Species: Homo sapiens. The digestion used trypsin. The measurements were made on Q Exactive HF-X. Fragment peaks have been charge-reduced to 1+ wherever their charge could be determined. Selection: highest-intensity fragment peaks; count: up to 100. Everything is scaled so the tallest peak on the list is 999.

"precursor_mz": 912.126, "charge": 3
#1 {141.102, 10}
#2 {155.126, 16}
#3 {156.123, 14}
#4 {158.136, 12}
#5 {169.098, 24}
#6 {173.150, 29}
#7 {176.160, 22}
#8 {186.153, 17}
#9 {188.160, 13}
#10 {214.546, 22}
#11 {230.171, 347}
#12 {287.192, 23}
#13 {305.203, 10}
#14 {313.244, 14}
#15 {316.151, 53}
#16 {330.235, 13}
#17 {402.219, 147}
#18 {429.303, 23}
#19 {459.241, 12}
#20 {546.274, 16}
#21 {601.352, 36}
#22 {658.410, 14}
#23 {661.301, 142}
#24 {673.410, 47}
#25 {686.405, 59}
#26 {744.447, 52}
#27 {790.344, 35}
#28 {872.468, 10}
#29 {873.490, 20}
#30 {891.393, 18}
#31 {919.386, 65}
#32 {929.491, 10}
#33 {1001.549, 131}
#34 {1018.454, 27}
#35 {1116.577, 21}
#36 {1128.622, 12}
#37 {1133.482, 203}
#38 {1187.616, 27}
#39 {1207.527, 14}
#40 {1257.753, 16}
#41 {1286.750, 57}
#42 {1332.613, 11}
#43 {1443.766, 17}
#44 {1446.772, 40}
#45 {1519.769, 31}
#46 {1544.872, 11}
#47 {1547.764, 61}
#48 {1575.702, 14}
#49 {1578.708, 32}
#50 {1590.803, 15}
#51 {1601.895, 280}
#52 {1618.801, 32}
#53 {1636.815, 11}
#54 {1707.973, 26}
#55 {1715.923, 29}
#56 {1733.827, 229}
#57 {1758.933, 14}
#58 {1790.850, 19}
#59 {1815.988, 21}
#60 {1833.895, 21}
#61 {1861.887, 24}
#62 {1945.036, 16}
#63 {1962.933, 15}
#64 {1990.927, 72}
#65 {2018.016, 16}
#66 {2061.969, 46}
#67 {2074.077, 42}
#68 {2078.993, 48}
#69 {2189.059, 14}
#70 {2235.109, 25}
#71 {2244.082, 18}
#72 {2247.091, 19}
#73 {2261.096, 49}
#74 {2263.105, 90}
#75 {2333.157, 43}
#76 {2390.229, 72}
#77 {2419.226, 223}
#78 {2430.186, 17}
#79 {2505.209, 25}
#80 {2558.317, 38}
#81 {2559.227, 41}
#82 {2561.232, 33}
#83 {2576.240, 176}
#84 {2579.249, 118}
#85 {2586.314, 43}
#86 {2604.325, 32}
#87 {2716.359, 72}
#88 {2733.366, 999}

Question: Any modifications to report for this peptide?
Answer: Yes, list a TMT 6/10/11-plex tag on the N-terminus, a TMT 6/10/11-plex tag on K11 and a TMT 6/10/11-plex tag on K18.

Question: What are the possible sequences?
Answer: (tmt)-GDGSDEEVDGK(tmt)ADGAEAK(tmt)PAE
Confidence in the match: high

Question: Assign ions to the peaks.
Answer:
316.15	y(3) +PAE
673.41	y(4) +K(tmt)
744.45	y(5) +A
873.49	y(6) +E
1001.55	y(8) +GA
1116.58	y(9) +D
1187.62	y(10) +A
1544.87	y(11) +K(tmt)
1601.90	y(12) +G
1815.99	y(14) +VD
1945.04	y(15) +E
2074.08	y(16) +E
2333.16	y(19) +GSD
287.19	b(1) +(tmt)-G
402.22	b(2) +D
459.24	b(3) +G
546.27	b(4) +S
661.30	b(5) +D
790.34	b(6) +E
919.39	b(7) +E
1018.45	b(8) +V
1133.48	b(9) +D
1547.76	b(11) +GK(tmt)
1618.80	b(12) +A
1733.83	b(13) +D
1790.85	b(14) +G
1861.89	b(15) +A
1990.93	b(16) +E
2061.97	b(17) +A
2419.23	b(18) +K(tmt)
2430.19	y(20)-H2O
891.39	a(7)
1519.77	a(11)
1590.80	a(12)
1833.90	a(15)
1962.93	a(16)
141.10	int(PA-CO)
169.10	int(PA)
429.30	int(K(tmt)A)
601.35	int(DGK(tmt)A)
230.17	whole tag

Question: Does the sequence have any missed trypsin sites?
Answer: Missed cleavage count: 1; located after K11.

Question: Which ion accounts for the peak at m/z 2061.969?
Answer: m/z 2061.969: b(17), the first 17 residues (GDGSDEEVDGKADGAEA), charge 1+.

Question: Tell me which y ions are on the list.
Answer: y3, y4, y5, y6, y8, y9, y10, y11, y12, y14, y15, y16 and y19.